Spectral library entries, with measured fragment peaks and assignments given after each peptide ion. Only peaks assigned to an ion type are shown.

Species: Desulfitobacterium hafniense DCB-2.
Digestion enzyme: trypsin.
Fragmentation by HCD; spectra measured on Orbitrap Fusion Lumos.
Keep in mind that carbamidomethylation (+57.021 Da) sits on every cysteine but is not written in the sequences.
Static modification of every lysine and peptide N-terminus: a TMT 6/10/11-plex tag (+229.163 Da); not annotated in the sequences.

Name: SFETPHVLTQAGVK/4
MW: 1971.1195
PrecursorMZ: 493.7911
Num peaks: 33
101.071 5 Q immonium
102.056 2 E immonium
110.072 19 H immonium
120.081 2 F immonium
207.125 8 internal PH-CO
230.171 21 cleaved tag
235.120 7 internal PH
317.204 3 b1
334.189 2 internal PHV
358.267 5 y1-H2O
359.251 2 y1-NH3
376.278 100 y1
455.738 5 b6-H2O²⁺
464.274 7 b2
464.743 75 b6²⁺
475.347 18 y2
514.278 34 b7²⁺
532.369 34 y3
565.322 2 a3
570.820 13 b8²⁺
593.317 17 b3
603.406 12 y4
612.339 28 b9-H2O²⁺
621.345 5 b9²⁺
666.370 3 a4
676.356 13 b4-H2O
685.374 4 b10²⁺
694.365 44 b4
773.407 3 b5-H2O
791.419 2 b5
900.483 3 a6
928.478 10 b6
1027.547 3 b7
Assignment confidence: very strong